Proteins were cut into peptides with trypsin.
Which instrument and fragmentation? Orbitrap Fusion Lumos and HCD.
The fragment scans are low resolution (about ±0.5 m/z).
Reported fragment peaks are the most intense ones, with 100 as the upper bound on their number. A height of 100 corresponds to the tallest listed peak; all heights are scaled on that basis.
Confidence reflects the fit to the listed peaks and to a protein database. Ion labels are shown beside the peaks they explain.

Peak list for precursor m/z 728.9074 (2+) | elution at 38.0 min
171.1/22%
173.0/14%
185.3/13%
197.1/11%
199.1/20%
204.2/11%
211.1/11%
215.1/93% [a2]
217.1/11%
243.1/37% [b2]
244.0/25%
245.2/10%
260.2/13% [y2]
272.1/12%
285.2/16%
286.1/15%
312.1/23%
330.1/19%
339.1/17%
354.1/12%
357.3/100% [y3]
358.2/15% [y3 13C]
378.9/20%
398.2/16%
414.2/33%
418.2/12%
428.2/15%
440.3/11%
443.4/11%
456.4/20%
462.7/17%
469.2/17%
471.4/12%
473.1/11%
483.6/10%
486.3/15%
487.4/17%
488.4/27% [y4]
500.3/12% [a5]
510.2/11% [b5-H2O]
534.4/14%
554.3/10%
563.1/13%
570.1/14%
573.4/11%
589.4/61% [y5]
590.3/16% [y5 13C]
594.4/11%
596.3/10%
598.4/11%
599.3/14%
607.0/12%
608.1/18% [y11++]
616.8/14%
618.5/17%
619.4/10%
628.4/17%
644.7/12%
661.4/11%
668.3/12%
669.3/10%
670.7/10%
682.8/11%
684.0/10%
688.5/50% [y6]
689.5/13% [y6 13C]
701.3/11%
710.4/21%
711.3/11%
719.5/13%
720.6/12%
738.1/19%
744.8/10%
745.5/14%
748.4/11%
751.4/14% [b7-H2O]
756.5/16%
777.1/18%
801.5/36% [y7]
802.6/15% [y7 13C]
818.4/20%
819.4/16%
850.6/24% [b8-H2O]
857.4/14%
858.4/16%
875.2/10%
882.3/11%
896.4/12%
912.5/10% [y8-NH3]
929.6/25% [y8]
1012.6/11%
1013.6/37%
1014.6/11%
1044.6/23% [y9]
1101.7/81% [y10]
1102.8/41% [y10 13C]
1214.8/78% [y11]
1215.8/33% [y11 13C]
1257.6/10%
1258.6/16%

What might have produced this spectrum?
1. EILGDQLVTMPLK [99%]

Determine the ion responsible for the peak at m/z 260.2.
For m/z 260.2, the assignment is y2: the last 2 residues (LK), charge 1+.

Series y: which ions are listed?
y2, y3, y4, y5, y6, y7, y8, y9, y10 and y11.